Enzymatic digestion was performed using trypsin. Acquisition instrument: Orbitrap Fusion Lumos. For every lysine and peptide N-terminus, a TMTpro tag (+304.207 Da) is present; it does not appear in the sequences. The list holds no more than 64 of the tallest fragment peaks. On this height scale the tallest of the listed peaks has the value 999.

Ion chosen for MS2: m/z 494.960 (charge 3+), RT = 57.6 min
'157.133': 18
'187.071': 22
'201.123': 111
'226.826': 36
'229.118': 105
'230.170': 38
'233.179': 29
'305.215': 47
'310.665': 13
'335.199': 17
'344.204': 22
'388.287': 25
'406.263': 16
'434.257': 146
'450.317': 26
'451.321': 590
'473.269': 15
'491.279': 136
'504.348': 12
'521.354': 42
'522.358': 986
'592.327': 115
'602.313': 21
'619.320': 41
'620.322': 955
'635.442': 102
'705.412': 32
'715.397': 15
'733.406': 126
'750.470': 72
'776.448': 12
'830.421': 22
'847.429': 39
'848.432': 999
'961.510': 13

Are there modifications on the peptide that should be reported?
None.

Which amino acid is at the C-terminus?
Residue: lysine (K).

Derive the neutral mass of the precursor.
Subtract 1.00728 from the m/z and multiply the result by 3: 1481.858 Da.

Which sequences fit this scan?
  EGEIDIAK, secure, 99%

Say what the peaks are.
187.07	int. GE
201.12	int. ID-CO
229.12	int. ID
305.22	tag ion
406.26	a1
434.26	b1
451.32	y1
473.27	b2-H2O
491.28	b2
504.35	y2-H2O
522.36	y2
592.33	a3
602.31	b3-H2O
620.32	b3
635.44	y3
705.41	a4
715.40	b4-H2O
733.41	b4
750.47	y4
830.42	b5-H2O
848.43	b5
961.51	b6

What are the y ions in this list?
y1, y2, y3 and y4.